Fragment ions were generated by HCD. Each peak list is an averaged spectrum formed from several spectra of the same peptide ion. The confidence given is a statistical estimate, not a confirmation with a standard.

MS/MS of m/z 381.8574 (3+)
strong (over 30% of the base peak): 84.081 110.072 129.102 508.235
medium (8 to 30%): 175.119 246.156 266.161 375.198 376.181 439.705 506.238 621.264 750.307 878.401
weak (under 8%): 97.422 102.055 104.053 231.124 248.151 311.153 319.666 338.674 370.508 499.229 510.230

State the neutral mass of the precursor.
Computed: 1142.550 Da. Method: (m/z − 1.00728) × 3.

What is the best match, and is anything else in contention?
#1 KHKEDMEAR | 0.99

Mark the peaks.
84.081 Imm-K-NH3, 102.055 Imm-E, 104.053 Imm-M, 110.072 Imm-H, 175.119 y1, 246.156 y2, 248.151 b2-H2O, 266.161 b2, 311.153 b5-NH3(2+), 319.666 b5(2+), 375.198 y3, 376.181 precursor-NH3(3+), 439.705 y7(2+), 499.229 y8-H2O(2+), 506.238 y4, 508.235 y8(2+), 510.230 int(HKED), 621.264 y5, 750.307 y6, 878.401 y7

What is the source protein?
Uncharacterized protein YdcY (ydcY, P64455), residues 58 to 66.

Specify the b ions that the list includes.
b2 and b5.